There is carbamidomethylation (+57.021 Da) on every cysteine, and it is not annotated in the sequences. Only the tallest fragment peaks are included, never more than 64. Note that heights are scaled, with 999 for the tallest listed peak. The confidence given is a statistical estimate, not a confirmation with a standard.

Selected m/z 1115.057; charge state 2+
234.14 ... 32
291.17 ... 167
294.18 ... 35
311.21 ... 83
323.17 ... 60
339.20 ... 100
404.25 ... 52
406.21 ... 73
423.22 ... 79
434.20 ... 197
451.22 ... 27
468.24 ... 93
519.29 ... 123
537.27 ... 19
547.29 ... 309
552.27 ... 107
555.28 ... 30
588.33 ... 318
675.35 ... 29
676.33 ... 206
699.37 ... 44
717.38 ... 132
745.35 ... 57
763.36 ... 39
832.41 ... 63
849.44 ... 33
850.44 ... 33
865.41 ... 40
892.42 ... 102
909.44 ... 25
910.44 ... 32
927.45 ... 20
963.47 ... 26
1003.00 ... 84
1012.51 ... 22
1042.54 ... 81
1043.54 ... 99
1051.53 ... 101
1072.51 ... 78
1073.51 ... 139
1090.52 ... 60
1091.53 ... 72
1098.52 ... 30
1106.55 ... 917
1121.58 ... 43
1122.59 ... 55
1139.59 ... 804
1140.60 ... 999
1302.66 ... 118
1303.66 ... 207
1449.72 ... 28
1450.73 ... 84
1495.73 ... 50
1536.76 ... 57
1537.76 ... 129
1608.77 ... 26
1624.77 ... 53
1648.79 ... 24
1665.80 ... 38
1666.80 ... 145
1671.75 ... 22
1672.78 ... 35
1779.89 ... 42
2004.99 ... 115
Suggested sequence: QPPQIESFYPPLDEPSIGSK
Probability: 99%
Monoisotopic mass: 2228.1001 Da; Share of listed intensity explained: 74%; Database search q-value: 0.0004; From protein: Nibrin (NBN, O60934); Protein's organism: Homo sapiens; Neutral mass: 2228.099 Da; Order not shown by the fragments: Q1-P3, Q4-I5, P11-L12, P15-S16, S19-K20
Fragment ions: 234.14 y2, 291.17 y3, 323.17 b3, 339.20 int(PQI), 404.25 y4, 423.22 int(PPLD), 434.20 b4-NH3, 468.24 int(PQIE), 547.29 b5-NH3, 552.27 int(PPLDE), 555.28 int(PQIES), 588.33 y6, 675.35 b6-H2O, 676.33 b6-NH3, 699.37 y7-H2O, 717.38 y7, 763.36 b7-NH3, 832.41 y8, 909.44 b8-H2O, 927.45 b8, 1042.54 y10, 1043.54 y10 13C, 1072.51 b9-H2O, 1090.52 b9, 1091.53 b9 13C, 1106.55 precursor-NH3^2, 1121.58 y11-H2O, 1122.59 y11-H2O 13C, 1139.59 y11, 1140.60 y11 13C, 1302.66 y12, 1449.72 y13, 1536.76 y14, 1665.80 y15

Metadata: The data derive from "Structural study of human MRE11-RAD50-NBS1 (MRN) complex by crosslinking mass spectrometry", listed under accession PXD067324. The sample comes from Homo sapiens. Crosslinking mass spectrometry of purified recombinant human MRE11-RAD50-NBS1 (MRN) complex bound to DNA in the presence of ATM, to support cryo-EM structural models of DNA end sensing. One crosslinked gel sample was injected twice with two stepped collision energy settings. Conditions of this sample: material: purified recombinant MRN complex with ATM and DNA; strain: Expi293F (expression host); treatment: BS3 crosslinking with 80 bp dsDNA, ATP and ATM; extract: in-gel trypsin digest. The protease used was trypsin. MS/MS acquired on Orbitrap Exploris 480. Processing: isotope clusters collapsed and converted to charge 1; other peaks left as measured.